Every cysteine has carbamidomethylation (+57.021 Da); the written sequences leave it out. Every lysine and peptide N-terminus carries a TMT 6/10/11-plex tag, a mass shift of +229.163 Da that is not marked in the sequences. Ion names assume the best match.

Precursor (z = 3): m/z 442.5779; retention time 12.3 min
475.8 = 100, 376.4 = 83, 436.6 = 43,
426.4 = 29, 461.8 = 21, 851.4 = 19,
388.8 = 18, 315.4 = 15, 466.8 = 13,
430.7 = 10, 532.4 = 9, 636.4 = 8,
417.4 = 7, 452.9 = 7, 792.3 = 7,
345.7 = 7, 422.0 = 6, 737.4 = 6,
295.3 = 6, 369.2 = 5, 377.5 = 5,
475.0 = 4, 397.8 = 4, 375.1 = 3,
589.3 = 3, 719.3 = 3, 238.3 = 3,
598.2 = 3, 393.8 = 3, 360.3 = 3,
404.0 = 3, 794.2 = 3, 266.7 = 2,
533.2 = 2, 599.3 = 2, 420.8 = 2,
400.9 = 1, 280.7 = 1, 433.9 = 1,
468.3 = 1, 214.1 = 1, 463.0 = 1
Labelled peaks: 238.3 y2^2, 266.7 y3^2, 295.3 y4^2, 345.7 y5^2, 360.3 b5-H2O^2, 376.4 y1, 388.8 b6-H2O^2, 397.8 b6^2, 417.4 b7-H2O^2, 426.4 b7^2, 436.6 precursor-H2O^3, 466.8 b8-H2O^2, 468.3 b2, 475.8 b8^2, 532.4 y3, 533.2 y3 M+1, 589.3 y4, 636.4 b4, 719.3 b5-H2O, 737.4 b5, 794.2 b6, 851.4 b7
Likeliest peptide: S[+79.9663]APATGGVK, probability 99%
Elemental formula: C49[13C]8H99N12[15N]2O19P | Precursor mass error: -2.9 ppm | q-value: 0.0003 | Observed mass: 1324.712 Da | Order not fixed by the main ion series: S1-A2, P3-A4

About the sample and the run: The sample under study is from Homo sapiens. Recorded for this sample: strain: HEK293T; material: cells; extract: phosphopeptide enrichment (Fe-NTA); fraction: 5. Digestion was done with trypsin. MS/MS on Orbitrap Fusion Lumos, fragmentation by CID. Fragment tolerance: 0.5 m/z.